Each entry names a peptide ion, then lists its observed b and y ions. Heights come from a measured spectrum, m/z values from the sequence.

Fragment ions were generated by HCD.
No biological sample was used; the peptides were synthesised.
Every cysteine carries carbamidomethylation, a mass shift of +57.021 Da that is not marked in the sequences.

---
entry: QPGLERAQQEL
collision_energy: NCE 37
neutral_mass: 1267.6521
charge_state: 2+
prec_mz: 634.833
mzs: [132.102,376.706,389.203,440.735,504.765,569.286,744.400,752.405,873.442,880.464,986.527,1043.548,1140.601]
intensities: [29,3,5,3,3,51,15,9,20,10,6,100,12]
label: ["y1","b7^2","y3","b8^2","b9^2","b10^2","y6","b7","y7","b8","y8","y9","y10"]

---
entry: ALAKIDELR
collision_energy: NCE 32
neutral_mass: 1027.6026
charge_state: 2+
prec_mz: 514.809
mzs: [175.119,185.128,256.166,288.203,384.261,387.229,417.246,422.748,479.290,532.273,612.372,645.357,741.414,773.452,844.489,854.498,957.573]
intensities: [15,51,10,42,4,42,23,54,21,47,4,100,7,41,73,2,2]
label: ["y1","b2","b3","y2","b4","y6^2","y3","y7^2","y8^2","y4","b6","y5","b7","y6","y7","b8","y8"]

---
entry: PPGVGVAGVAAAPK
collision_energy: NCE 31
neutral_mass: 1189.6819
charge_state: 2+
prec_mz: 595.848
mzs: [147.113,195.113,244.166,252.134,315.203,351.203,386.240,408.224,457.277,470.285,507.293,547.322,556.345,578.330,613.367,635.351,684.404,734.420,783.472,805.457,840.494,876.494,939.562,947.531,996.584,1093.636]
intensities: [6,2,100,3,13,12,4,3,3,1,7,60,1,6,6,3,11,9,2,11,13,13,2,31,7,7]
label: ["y1","b2","y2","b3","y3","b4","y4","b5","y5","y11^2","b6","y13^2","y6","b7","y7","b8","y8","b9","y9","b10","y10","b11","y11","b12","y12","y13"]

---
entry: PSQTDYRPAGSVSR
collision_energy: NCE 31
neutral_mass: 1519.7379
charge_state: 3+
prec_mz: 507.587
mzs: [175.119,185.092,313.151,337.185,415.236,424.698,473.225,496.767,529.225,554.281,604.805,668.834,673.363,712.350]
intensities: [10,12,3,2,2,4,2,77,9,8,24,40,9,100]
label: ["y1","b2","b3","y7^2","y8^2","b7^2","b8^2","y9^2","b5","y10^2","y11^2","y12^2","y7","y13^2"]

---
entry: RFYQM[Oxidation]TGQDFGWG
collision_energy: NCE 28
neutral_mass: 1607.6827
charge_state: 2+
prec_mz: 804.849
mzs: [262.119,304.177,319.140,466.208,467.240,514.735,572.248,595.299,645.782,674.293,742.334,767.333,843.382,900.403,1028.462,1143.489,1290.557,1347.579]
intensities: [39,9,17,5,19,4,15,21,3,8,24,12,20,14,25,65,34,100]
label: ["y2","b2","y3","y4","b3","b8^2","b9^2","b4","b10^2","b11^2","b5","b12^2","b6","b7","b8","b9","b10","b11"]

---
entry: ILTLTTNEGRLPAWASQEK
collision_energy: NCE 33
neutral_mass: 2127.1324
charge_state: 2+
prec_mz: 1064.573
mzs: [147.113,227.175,276.155,328.223,404.214,441.307,491.246,542.355,562.283,690.896,743.376,748.362,783.936,793.900,844.424,886.488,900.966,916.452,951.489,991.521,1008.031,1029.536,1099.611,1212.695,1242.659,1371.702,1380.785,1485.745,1566.864,1586.792,1637.901,1687.840,1724.933,1852.992]
intensities: [16,66,39,81,26,11,99,5,74,3,3,41,4,17,30,11,45,87,100,10,33,20,53,59,36,14,40,19,30,28,28,18,10,4]
label: ["y1","b2","y2","b3","y3","b4","y4","b5","y5","b13^2","y13^2","y6","b14^2","y14^2","y15^2","b8","y16^2","y8","y17^2","b18^2","y18^2","y9","b10","b11","y11","y12","b13","y13","b14","y14","b15","y15","b16","b17"]

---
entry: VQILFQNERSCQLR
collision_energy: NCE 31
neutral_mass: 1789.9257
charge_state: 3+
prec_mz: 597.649
mzs: [175.119,228.134,288.203,341.218,410.216,416.262,454.302,474.738,531.759,576.292,595.788,663.324,669.323,725.865,752.372,782.407,819.425,846.436]
intensities: [5,32,1,6,2,1,1,1,4,1,9,1,32,56,1,100,1,9]
label: ["y1","b2","y2","b3","y6^2","y3","b4","y7^2","y8^2","y4","y9^2","y5","y10^2","y11^2","b12^2","y12^2","y6","y13^2"]

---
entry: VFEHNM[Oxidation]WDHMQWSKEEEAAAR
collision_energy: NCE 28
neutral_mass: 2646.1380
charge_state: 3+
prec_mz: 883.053
mzs: [175.119,247.144,513.246,517.273,606.748,646.315,652.815,718.335,736.298,775.358,786.865,903.453,937.418,990.485,1010.936,1067.957,1136.487,1176.564,1201.502]
intensities: [21,24,18,20,18,16,17,17,69,64,89,49,19,100,26,53,18,27,57]
label: ["y1","b2","b4","y5","b9^2","y6","y11^2","y12^2","b11^2","y7","y13^2","y8","y15^2","y9","y16^2","y17^2","y18^2","y10","b19^2"]

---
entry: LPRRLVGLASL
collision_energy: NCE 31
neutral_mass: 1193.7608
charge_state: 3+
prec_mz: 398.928
mzs: [132.102,219.134,262.177,368.253,396.764,453.306,488.824,532.340,792.520]
intensities: [88,30,11,6,64,100,99,71,6]
label: ["y1","y2","b4^2","b6^2","b7^2","b8^2","b9^2","b10^2","b7"]

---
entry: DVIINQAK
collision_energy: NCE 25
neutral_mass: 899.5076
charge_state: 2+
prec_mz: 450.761
mzs: [147.113,215.103,218.150,328.187,343.713,346.208,393.248,441.271,460.251,573.336,683.372,686.420,754.409]
intensities: [16,50,3,16,17,5,1,2,38,73,1,100,2]
label: ["y1","b2","y2","b3","y6^2","y3","y7^2","b4","y4","y5","b6","y6","b7"]

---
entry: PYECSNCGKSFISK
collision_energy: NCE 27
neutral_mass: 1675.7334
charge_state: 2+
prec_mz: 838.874
mzs: [147.113,234.145,261.123,347.229,390.166,494.297,550.197,581.329,644.295,665.763,708.816,766.446,790.348,926.476,1040.519,1096.419,1127.551,1183.451,1287.582,1330.519,1416.625,1443.603]
intensities: [14,100,46,19,46,23,21,32,25,18,94,15,61,23,20,23,45,15,48,17,57,53]
label: ["y1","y2","b2","y3","b3","y4","b4","y5","y11^2","b11^2","y12^2","y7","y13^2","y8","y9","b9","y10","b10","y11","b11","y12","b12"]

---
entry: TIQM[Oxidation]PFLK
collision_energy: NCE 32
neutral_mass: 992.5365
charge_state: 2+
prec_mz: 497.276
mzs: [147.113,215.139,260.197,343.198,390.210,407.265,446.752,490.233,504.318,651.353,779.412,892.496]
intensities: [15,32,17,8,6,6,5,3,100,27,86,3]
label: ["y1","b2","y2","b3","y6^2","y3","y7^2","b4","y4","y5","y6","y7"]

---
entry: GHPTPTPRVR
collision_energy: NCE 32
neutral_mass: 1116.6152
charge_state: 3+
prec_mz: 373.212
mzs: [175.119,195.088,264.174,274.187,363.224,413.748,462.275,527.341,725.442]
intensities: [32,100,7,7,47,25,60,13,43]
label: ["y1","b2","y4^2","y2","y6^2","y7^2","y8^2","y4","y6"]